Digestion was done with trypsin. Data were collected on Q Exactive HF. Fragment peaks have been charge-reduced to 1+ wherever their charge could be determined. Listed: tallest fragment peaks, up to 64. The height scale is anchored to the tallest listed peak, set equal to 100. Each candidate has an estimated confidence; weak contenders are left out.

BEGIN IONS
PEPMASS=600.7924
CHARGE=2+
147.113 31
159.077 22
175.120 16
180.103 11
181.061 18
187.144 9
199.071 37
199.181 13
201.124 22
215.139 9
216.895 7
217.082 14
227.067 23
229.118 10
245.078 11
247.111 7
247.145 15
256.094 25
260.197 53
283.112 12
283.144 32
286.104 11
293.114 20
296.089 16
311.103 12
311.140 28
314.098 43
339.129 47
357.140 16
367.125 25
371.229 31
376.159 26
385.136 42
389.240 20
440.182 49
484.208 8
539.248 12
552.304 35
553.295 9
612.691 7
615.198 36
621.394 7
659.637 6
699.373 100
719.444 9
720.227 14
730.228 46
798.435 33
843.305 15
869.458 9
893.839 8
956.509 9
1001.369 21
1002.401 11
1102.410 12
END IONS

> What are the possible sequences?
1. EDSAVFYELK, probability 99%

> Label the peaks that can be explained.
y5 699.373
y2 260.197
FYE internal 440.182
b3-H2O 314.098
b4-H2O 385.136
y4 552.304
y6 798.435
y1 147.113
y3-H2O 371.229
b2-H2O 227.067
y3 389.240
a2 217.082
VFYE internal 539.248
b2 245.078
y8 956.509
b5-H2O 484.208

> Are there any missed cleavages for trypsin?
The peptide contains none.